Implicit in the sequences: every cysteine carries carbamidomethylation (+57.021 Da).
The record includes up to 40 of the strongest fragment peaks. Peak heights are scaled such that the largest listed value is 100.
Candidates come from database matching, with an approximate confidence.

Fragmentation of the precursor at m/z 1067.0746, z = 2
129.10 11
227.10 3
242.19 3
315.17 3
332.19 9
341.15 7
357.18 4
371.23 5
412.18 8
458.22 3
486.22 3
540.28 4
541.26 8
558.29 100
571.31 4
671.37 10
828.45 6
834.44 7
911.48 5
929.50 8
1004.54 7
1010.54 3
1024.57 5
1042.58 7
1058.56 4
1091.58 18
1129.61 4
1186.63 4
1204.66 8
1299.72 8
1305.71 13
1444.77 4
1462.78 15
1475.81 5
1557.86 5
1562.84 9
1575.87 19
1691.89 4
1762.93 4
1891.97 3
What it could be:
- IKEAESK(+42.01)TISGLYIPENAK (confidence 0.99)
Mods: acetylation on K7; Theoretical neutral mass: 2132.1365 Da; Observed mass: 2132.135 Da; Order not fixed by the main ion series: P15-E16, N17-K19
Peaks accounted for:
558.29  y5
1575.87  b14
1091.58  y10
1462.78  b13
1305.71  y12
129.10  y1-H2O
671.37  y6
332.19  y3
1562.84  y14
541.26  y5-NH3
412.18  int(PENA)
929.50  b8
1204.66  y11
1299.72  b12
1004.54  y9
1042.58  b9
834.44  y7
341.15  int(PEN)
828.45  b7
911.48  b8-H2O
371.23  b3
1024.57  b9-H2O
1475.81  y13
1557.86  b14-H2O
1444.77  b13-H2O
1762.93  y16
540.28  y5-H2O
1691.89  y15
1129.61  b10
1186.63  b11
571.31  b5
1058.56  precursor-NH3++
242.19  b2
1010.54  y18++
227.10  int(PE)
458.22  int(KEAE)
315.17  y3-NH3
1891.97  y17

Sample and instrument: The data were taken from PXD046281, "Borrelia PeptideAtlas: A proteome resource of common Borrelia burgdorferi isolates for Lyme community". The sample under study is from Borreliella burgdorferi. Conditions of this sample: run type: fraction series; strain: B31-5A4; extract: total proteome, high pH reversed-phase fractionation; fraction: fraction 2.